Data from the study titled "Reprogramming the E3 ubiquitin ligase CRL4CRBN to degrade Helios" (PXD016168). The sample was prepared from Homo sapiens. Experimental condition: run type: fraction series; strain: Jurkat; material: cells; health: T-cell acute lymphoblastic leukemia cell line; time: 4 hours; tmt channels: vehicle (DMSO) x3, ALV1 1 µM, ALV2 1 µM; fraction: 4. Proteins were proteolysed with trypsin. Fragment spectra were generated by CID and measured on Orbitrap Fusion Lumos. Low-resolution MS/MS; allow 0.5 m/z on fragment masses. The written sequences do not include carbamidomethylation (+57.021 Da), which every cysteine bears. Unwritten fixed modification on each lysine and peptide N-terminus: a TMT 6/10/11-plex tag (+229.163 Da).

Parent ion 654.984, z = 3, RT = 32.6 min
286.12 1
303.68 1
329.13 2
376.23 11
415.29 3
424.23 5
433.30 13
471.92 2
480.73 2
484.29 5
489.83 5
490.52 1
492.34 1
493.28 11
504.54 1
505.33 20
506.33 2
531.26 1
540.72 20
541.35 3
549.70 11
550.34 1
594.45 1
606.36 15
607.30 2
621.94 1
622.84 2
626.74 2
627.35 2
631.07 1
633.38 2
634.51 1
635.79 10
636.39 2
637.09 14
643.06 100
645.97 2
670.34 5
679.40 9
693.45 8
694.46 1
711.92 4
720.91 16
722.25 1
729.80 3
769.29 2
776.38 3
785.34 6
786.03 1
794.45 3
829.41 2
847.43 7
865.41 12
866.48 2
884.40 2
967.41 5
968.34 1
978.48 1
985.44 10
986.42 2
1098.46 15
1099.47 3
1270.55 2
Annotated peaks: 505.33 = y2, 540.72 = b7-18(2+) or y8(2+), 720.91 = b11-18(2+), 1098.46 = b7, 606.36 = y3, 433.30 = y6(2+), 865.41 = y6, 376.23 = y1, 549.70 = b7(2+), 493.28 = b6(2+), 985.44 = b6, 635.79 = b9(2+), 679.40 = b10(2+), 693.45 = y4, 847.43 = y6-18, 785.34 = b12-18(2+), 484.29 = b6-18(2+), 424.23 = y6-18(2+), 489.83 = y7(2+), 967.41 = b6-18, 670.34 = b10-18(2+), 729.80 = b11(2+), 1099.47 = b7 iso1, 794.45 = b12(2+), 884.40 = b5, 769.29 = b4, 480.73 = y7-18(2+), 645.97 = y10-18(2+), 506.33 = y2 iso1, 1270.55 = b9, 986.42 = b6 iso1, 866.48 = y6 iso1, 978.48 = y7, 694.46 = y4 iso1
ID: DM(ox)YNDTLN(deam)GSTEK (confidence 98%)
PTMs: oxidation on M2 and deamidation on N8; Elemental formula: C76[13C]8H133N17[15N]2O32S; Theoretical neutral mass: 1961.9294 Da; Cleavages seen: 8 of 12; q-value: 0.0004; Organism: Homo sapiens; Observed mass: 1961.930 Da; Order not shown by the fragments: D1-N4, N8-G9